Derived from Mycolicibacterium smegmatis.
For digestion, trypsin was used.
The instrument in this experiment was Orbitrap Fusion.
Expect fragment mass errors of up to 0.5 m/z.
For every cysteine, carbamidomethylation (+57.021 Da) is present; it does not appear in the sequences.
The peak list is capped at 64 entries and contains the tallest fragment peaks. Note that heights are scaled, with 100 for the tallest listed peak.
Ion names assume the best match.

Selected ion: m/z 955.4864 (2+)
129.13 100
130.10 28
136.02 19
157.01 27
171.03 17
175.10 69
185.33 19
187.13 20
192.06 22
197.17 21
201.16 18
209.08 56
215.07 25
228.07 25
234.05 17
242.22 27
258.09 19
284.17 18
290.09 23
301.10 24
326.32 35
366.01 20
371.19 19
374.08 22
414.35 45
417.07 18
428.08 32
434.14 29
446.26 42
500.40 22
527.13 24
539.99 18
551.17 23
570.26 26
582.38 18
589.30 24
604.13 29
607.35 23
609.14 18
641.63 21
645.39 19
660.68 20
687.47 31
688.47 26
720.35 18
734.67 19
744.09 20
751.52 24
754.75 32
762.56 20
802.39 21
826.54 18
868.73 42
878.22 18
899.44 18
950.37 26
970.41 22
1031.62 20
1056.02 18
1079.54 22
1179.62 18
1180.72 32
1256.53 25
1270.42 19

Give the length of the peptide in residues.
17 residues.

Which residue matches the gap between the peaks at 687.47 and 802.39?
The gap is 114.92, which matches aspartate (D), residue mass 115.03.

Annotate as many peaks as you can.
175.10 y1 +R | 687.47 y6 | 802.39 y7 +D | 539.99 y9²⁺ +EF | 1179.62 y10 +T | 242.22 b2 +LK | 414.35 b4 +GD | 868.73 b16²⁺ | 136.02 Y immonium

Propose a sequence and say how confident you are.
LKGDPGYTEFDISQALR [99%]

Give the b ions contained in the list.
b2, b4 and b16.